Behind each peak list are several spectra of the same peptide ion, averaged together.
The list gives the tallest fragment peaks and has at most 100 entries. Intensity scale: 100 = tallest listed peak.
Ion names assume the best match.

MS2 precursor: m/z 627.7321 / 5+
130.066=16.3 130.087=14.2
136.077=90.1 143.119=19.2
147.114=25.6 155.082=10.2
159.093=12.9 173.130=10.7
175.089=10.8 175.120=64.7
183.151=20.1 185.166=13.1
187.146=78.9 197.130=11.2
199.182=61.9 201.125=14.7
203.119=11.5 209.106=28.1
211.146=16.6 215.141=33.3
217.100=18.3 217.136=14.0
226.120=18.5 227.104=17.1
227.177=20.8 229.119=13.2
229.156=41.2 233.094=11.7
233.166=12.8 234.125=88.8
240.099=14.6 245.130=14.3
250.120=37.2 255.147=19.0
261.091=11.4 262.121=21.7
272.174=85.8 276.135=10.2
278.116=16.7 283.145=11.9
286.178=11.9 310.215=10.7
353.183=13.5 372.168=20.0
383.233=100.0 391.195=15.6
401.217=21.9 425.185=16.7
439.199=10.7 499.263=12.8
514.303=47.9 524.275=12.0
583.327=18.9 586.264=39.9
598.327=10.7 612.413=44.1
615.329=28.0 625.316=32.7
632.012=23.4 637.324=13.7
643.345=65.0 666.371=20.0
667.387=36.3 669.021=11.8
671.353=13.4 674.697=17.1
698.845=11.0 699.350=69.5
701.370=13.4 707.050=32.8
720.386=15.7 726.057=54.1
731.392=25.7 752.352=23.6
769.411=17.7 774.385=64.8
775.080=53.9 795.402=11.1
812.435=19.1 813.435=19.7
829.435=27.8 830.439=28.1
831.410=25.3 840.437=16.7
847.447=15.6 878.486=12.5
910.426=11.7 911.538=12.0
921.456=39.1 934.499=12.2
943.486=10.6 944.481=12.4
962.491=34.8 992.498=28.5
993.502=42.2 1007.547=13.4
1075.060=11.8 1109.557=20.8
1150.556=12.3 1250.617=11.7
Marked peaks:
m/z 136.077: Y immonium
m/z 175.120: y1
m/z 209.106: b2
m/z 283.145: int(GPQ)
m/z 372.168: b3
m/z 524.275: y9++
m/z 586.264: b5
m/z 598.327: y15+++
m/z 632.012: y16+++
m/z 637.324: y11++
m/z 671.353: a6
m/z 674.697: y17+++
m/z 699.350: b6
m/z 707.050: y18+++
m/z 726.057: y19+++
m/z 775.080: y20+++
m/z 812.435: b7
m/z 813.435: b7 13C
Peptide: AHYVDIIFGPQTLHRLPEMINSVRGDR
Match confidence: firm, 99%
Alternatives: n/a
Modified residues: none | Elemental formula: C139H220N42O39S | Calculated mass: 3133.6244 Da | Explained intensity: 23% | Bond coverage: 13 of 26 | Taxon: Escherichia coli | Order not shown by the fragments: A1-H2, V4-D5, L13-L16, P17-E18, M19-D26

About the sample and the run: Sample organism: Escherichia coli. The experiment used HCD for fragmentation.